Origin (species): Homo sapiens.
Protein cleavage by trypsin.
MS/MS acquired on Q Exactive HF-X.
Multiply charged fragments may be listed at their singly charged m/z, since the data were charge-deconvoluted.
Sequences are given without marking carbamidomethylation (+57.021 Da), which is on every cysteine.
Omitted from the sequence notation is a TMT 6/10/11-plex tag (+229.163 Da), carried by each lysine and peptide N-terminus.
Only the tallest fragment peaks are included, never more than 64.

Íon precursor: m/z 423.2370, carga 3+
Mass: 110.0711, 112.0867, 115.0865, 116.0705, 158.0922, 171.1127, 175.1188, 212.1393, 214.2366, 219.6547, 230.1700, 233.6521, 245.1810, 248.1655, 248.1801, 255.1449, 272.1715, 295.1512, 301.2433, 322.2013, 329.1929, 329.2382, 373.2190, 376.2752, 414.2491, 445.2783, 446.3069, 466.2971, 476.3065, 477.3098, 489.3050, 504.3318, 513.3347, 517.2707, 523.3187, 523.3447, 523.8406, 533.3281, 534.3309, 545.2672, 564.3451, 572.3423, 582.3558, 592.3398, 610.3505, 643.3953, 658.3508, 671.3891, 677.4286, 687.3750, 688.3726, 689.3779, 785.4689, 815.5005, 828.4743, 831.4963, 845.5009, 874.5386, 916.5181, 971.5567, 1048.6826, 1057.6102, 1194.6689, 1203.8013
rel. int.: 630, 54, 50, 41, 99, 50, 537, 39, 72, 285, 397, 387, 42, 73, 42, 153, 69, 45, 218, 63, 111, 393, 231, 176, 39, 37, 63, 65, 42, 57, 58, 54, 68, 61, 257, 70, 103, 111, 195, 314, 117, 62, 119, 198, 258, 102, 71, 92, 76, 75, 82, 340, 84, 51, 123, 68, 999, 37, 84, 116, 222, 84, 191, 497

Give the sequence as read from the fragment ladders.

A neutral mass of 1266.689 Da follows from the precursor at m/z 423.2370 with charge 3+.

y series (read from the C-terminus; start 19.018, water plus a proton):
y1 175.1188: +156.1010 = R
y2 272.1715: +97.0527 = P
y3 373.2190: +101.0475 = T
y5 545.2672: +172.0482 = a gap, perhaps D + G
y6 658.3508: +113.0836 = L/I
Taking the last y ion from MH+ leaves 609.35 = an unresolved gap

b series read N-terminus first; origin at a proton (1.007):
b1 329.2382: +328.2309 = V with the terminal +229.16
b2 466.2971: +137.0589 = H
b3 523.3187: +57.0216 = G
b4 610.3505: +87.0318 = S

That gives VHGSL[172.0482 Da]TPR; these steps do not settle the rest. L = Leu or Ile.

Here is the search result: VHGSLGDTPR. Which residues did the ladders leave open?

172.0482 Da is GD, whose residues add up to 172.048.
The whole peptide comes to 1266.688 Da, against 1266.689 measured.

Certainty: confident, 99%
Identified fragments:
175.12: y1
272.17: y2
373.22: y3
545.27: y5
658.35: y6
329.24: b1
466.30: b2
233.65: b2++
523.32: b3
610.35: b4
158.09: y1-NH3
255.14: y2-NH3
592.34: b4-H2O
301.24: a1
582.36: a4
110.07: immonium H
112.09: immonium R-NH3
230.17: intact tag